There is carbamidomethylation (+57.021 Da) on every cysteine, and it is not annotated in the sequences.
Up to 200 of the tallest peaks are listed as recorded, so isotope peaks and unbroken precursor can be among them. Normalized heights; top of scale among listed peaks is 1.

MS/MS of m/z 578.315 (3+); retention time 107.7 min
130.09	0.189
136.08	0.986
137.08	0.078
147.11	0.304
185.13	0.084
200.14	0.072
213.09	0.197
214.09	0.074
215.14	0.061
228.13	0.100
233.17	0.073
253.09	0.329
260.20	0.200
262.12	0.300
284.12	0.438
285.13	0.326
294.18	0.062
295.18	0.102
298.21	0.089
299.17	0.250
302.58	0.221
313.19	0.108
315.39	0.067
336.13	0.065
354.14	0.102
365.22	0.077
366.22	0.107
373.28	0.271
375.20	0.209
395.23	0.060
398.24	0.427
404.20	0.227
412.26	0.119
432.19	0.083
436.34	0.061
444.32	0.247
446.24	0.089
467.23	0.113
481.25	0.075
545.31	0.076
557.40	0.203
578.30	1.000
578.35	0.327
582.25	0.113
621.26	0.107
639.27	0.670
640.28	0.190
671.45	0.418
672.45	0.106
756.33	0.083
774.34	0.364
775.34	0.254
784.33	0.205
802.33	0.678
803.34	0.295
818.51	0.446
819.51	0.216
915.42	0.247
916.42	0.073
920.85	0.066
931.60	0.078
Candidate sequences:
1) HDTLDGYLFNIALLK 99%
Modified residues: none
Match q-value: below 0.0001
From protein: Uncharacterized protein (KK1_011195, A0A151TXZ9)
Location: 98-112
Assigned peaks: 130.09 is y_1-NH3; 136.08 is immonium Y; 137.08 is immonium Y M+1; 147.11 is y_1; 185.13 is internal-IA; 200.14 is internal-NI-CO; 215.14 is internal-TL; 228.13 is internal-NI; 253.09 is b_2; 260.20 is y_2; 262.12 is internal-FN; 298.21 is internal-IAL; 299.17 is internal-NIA; 336.13 is b_3-H2O; 354.14 is b_3; 373.28 is y_3; 375.20 is internal-LFN; 412.26 is internal-NIAL; 444.32 is y_4; 446.24 is internal-FNIA; 467.23 is b_4; 481.25 is internal-GYLF; 557.40 is y_5; 582.25 is b_5; 621.26 is b_6-H2O; 639.27 is b_6; 640.28 is b_6 M+1; 671.45 is y_6; 672.45 is y_6 M+1; 774.34 is a_7; 775.34 is a_7 M+1; 784.33 is b_7-H2O; 802.33 is b_7; 803.34 is b_7 M+1; 818.51 is y_7; 819.51 is y_7 M+1; 915.42 is b_8; 916.42 is b_8 M+1; 931.60 is y_8

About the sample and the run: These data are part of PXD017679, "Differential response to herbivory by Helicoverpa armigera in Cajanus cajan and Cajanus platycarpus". Sampled organism(s): Cajanus cajan. Sample details: material: leaf. Protein digestion was performed with trypsin. Mass spectrometer: Q Exactive HF.